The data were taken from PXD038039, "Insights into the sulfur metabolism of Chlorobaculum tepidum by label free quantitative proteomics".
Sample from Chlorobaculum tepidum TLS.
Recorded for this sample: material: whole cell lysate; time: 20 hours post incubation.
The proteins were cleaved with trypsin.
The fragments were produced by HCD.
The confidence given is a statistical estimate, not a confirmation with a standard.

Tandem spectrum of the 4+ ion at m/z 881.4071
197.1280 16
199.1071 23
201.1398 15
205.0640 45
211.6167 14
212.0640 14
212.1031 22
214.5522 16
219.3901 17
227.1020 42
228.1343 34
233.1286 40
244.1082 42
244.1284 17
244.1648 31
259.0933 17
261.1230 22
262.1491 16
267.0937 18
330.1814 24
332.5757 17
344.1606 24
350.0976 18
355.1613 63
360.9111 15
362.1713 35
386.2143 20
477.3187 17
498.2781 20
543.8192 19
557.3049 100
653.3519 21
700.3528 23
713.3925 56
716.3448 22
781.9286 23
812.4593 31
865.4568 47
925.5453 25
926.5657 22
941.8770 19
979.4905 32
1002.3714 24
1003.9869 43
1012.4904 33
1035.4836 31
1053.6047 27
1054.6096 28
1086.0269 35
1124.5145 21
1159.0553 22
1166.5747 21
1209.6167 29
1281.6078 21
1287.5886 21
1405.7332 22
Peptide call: GM[+15.9949]LNPEQVEEFYPELRDPDM[+15.9949]ESAIAMVHSR (35%) or GM[+15.9949]LNPEQVEEFYPELRDPDMESAIAM[+15.9949]VHSR (20%)
Fragment matches (top candidate): b2 = 205.0640; y2 = 262.1491; y4 = 498.2781; y6 = 700.3528; y18²⁺ = 1035.4836